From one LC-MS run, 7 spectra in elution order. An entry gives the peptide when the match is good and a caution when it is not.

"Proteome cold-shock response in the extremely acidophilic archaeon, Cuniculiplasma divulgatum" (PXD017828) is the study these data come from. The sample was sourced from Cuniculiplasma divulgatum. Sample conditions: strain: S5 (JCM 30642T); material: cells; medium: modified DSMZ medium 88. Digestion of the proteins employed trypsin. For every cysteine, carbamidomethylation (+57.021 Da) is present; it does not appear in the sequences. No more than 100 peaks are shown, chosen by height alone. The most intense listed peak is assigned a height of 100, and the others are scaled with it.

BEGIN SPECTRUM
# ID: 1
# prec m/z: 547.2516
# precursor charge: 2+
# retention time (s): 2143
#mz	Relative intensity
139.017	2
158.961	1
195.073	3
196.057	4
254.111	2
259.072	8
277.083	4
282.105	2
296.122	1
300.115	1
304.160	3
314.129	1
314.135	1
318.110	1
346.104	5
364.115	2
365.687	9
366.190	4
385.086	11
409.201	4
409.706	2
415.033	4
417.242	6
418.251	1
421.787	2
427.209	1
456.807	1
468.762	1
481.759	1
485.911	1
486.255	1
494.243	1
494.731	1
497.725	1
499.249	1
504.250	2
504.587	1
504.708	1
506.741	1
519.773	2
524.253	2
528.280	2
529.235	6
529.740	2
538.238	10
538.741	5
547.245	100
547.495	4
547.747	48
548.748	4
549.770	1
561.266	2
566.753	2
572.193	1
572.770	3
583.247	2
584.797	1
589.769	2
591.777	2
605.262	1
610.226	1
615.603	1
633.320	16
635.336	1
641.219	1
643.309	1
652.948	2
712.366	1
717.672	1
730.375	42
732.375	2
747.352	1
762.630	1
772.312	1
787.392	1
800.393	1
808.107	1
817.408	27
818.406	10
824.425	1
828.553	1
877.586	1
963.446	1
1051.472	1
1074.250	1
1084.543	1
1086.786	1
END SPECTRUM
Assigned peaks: 547.245 (prec++), 547.747 (prec++ isotope), 730.375 (y6+), 817.408 (y7+), 633.320 (y5+), 538.238 (prec-H2O++), 818.406 (y7+ isotope), 365.687 (y6++), 259.072 (b2-H2O+), 417.242 (y3+), 538.741 (prec-H2O++ isotope), 346.104 (b3-H2O+), 366.190 (y6++ isotope), 409.201 (y7++), 277.083 (b2+), 304.160 (y2+), 409.706 (y7++ isotope), 364.115 (b3+), 528.280 (y4-H2O+), 712.366 (y6-H2O+), 300.115 (b3-CH4SO+), 772.312 (b7-H2O+)
Peptide call: EM[Oxidation]SPSELER (80%)
Precursor neutral mass: 1092.489 Da

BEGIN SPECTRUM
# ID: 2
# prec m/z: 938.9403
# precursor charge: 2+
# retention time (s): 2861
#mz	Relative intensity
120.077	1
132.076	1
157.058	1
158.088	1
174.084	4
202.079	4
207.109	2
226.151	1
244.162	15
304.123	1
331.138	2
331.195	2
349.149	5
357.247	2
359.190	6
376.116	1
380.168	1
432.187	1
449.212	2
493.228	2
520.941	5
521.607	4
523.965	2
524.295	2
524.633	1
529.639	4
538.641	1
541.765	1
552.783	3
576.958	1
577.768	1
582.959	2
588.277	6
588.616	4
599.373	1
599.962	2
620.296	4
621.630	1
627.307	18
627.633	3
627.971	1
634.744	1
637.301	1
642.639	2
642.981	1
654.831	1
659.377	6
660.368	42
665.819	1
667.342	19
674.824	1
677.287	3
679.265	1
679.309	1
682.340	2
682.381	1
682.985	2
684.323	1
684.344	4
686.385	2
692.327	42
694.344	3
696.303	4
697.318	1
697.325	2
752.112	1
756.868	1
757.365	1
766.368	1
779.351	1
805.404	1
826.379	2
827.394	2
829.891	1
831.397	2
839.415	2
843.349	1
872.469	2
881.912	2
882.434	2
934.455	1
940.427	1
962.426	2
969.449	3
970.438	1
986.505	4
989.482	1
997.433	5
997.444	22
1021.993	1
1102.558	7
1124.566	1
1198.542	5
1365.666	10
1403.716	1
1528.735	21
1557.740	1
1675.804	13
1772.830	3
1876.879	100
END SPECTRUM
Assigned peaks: 1876.879 (prec+), 1528.735 (y13+), 244.162 (y2+), 1675.804 (y14+), 1365.666 (y12+), 349.149 (b3+), 986.505 (y8+), 202.079 (b2+), 174.084 (a2+), 872.469 (y7+), 686.385 (y6+), 331.195 (y3+), 331.138 (b3-H2O+), 881.912 (y15++), 829.891 (y14-NH3++), 674.824 (y12-NH3++), 654.831 (y11++)
Peptide call: NSFYGANHNWVQQSPK (99%)
Molecular formula: C84H117N25O25
Mass error: +0.4 ppm
Cleavages seen: 10 of 15
Precursor neutral mass: 1875.866 Da

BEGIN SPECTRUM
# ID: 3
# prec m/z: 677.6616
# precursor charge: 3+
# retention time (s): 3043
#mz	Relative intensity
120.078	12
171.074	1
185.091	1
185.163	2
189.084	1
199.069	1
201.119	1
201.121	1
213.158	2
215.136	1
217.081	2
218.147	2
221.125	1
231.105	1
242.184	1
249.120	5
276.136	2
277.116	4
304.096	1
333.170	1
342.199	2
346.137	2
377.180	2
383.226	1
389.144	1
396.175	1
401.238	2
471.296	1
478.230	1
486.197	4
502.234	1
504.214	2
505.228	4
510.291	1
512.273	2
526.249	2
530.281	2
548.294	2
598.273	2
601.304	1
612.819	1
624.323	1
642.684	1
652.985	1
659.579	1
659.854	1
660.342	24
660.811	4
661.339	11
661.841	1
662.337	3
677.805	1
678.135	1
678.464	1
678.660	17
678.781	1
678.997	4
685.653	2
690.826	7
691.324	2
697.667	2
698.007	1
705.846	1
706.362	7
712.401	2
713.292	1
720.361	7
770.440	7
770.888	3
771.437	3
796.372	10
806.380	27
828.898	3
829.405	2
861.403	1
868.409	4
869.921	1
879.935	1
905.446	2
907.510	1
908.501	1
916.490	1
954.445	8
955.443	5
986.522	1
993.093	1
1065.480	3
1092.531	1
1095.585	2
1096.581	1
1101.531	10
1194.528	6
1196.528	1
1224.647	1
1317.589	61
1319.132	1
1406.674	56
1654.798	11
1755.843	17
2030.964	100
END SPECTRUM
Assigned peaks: 2030.964 (prec+), 660.342 (y12-H2O++), 1755.843 (y16+), 1654.798 (y15+), 770.440 (y7+), 771.437 (y7+ isotope), 377.180 (b4+), 276.136 (b3+), 1095.585 (y10+), 548.294 (y10++), 869.921 (y16-NH3++), 907.510 (y8+), 612.819 (y11++), 1224.647 (y11+), 1096.581 (y10+ isotope)
Peptide call: GAFTDDSLESTHPIEANVK (90%)
Molecular formula: C87H135N23O33
Mass error: +1.8 ppm
Cleavages seen: 6 of 18
Precursor neutral mass: 2029.963 Da

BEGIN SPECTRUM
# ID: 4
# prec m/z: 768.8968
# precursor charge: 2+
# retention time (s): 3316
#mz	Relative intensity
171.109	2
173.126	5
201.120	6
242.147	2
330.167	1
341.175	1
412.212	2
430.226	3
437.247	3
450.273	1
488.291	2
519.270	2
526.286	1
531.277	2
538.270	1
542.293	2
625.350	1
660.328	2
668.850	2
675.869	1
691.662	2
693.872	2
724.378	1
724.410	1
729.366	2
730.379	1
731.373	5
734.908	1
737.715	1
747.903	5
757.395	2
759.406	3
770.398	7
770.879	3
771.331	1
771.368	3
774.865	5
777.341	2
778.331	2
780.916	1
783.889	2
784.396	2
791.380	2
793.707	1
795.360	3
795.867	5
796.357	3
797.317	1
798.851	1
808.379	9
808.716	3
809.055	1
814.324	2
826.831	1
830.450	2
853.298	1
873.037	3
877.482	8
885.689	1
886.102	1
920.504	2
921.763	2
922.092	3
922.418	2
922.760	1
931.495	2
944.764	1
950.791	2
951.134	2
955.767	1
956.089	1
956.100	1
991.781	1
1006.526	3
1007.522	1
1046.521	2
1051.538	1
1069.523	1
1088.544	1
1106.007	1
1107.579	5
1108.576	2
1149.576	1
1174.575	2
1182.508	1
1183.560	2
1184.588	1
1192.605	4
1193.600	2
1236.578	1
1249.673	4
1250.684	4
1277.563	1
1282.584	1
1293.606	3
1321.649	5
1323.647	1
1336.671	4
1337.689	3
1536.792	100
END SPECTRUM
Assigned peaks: 1536.792 (prec+), 877.482 (y9+), 201.120 (b2+), 1107.579 (y11+), 173.126 (a2+), 1250.684 (y13+ isotope), 1336.671 (y14+), 1249.673 (y13+), 430.226 (b5+), 1006.526 (y10+), 668.850 (y14++), 660.328 (b7+), 1108.576 (y11+ isotope), 531.277 (b6+), 412.212 (b5-H2O+), 1069.523 (b12-H2O+), 450.273 (y4+), 341.175 (b4-H2O+), 1007.522 (y10+ isotope)
Peptide call: TVSAATEGGAELFGVK (90%)
Molecular formula: C67H109N17O24
Mass error: -2.7 ppm
Cleavages seen: 6 of 15
Precursor neutral mass: 1535.779 Da

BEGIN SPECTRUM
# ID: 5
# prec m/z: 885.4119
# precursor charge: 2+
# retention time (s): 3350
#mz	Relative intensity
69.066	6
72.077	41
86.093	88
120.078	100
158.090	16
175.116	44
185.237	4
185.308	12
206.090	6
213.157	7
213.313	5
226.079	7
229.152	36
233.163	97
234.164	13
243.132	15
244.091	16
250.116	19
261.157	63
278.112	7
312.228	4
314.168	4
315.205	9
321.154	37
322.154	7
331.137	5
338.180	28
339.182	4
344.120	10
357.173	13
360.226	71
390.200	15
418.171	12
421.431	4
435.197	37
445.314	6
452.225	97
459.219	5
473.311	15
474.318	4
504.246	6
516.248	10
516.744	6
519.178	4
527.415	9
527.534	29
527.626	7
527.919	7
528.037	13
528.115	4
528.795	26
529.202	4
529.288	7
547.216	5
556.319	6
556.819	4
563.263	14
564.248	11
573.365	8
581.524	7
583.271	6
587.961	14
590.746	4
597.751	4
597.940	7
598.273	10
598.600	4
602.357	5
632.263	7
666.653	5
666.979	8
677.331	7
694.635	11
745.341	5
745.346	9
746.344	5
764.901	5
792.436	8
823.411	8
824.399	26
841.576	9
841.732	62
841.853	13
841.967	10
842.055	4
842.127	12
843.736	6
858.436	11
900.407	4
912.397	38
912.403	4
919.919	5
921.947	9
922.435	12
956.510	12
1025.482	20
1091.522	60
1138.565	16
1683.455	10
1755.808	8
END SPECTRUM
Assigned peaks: 912.397 (y7+), 1025.482 (y8+), 1138.565 (y9+), 858.436 (b7+), 745.346 (b6+), 632.263 (b5+), 746.344 (b6+ isotope), 519.178 (b4+)
Peptide call: MEEELLISEEEYQK (90%)
Molecular formula: C76H120N16O30S
Mass error: +0.9 ppm
Cleavages seen: 4 of 13
Precursor neutral mass: 1768.809 Da

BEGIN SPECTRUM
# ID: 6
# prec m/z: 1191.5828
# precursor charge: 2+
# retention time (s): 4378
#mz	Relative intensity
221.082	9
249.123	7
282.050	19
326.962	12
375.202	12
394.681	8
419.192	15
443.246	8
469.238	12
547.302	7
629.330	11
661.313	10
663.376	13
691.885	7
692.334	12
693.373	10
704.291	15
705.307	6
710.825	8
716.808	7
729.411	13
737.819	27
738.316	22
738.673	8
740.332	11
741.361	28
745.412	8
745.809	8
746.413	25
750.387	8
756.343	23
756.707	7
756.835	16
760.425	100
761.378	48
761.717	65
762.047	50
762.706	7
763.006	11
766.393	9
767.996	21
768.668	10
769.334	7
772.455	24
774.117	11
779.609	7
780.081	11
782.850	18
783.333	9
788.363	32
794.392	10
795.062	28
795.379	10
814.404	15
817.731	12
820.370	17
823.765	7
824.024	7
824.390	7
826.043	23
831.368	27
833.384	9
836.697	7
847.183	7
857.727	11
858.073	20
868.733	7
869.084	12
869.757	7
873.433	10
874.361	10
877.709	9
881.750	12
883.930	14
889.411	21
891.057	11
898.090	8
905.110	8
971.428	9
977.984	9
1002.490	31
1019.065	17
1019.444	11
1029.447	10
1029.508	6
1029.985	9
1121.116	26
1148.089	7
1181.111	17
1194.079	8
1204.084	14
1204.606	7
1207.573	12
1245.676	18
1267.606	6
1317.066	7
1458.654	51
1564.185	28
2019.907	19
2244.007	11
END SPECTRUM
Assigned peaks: 788.363 (y7+), 1002.490 (y9+), 889.411 (y8+), 794.392 (y14-NH3++), 873.433 (b8-H2O+), 1267.606 (b11+)
Peptide call: VQSNYVSLFNDIITPGECPTK (60%)
Precursor neutral mass: 2381.151 Da

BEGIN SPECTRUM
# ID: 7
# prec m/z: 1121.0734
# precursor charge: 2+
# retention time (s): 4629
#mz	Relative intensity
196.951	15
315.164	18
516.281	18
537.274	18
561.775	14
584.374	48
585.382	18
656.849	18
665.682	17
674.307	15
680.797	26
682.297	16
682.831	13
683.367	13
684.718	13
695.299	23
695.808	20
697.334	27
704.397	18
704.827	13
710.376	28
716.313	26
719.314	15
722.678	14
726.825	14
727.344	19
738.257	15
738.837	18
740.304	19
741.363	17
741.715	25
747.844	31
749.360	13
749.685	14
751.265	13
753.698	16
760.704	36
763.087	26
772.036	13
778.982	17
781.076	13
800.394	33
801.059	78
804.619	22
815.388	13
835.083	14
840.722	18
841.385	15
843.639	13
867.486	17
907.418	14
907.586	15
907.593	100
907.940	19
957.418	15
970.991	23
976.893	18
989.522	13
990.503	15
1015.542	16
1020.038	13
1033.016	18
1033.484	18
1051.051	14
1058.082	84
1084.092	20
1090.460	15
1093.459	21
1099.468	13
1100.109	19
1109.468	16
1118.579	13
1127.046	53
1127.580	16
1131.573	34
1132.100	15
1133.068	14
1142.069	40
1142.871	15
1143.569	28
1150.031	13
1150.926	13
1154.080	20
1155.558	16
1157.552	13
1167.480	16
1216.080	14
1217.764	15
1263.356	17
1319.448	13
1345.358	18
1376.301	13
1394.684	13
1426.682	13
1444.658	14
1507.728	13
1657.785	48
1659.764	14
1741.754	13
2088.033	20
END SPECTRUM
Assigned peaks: 907.593 (y8+), 584.374 (y5+), 1657.785 (b14+), 585.382 (y5+ isotope), 315.164 (b3+)
Peptide call: NTVSNYDYFETPLIPLNLK (50%); NTVSNYDYFETPIIPINLK (10%)
Leucine and isoleucine cannot be told apart here.
Precursor neutral mass: 2240.132 Da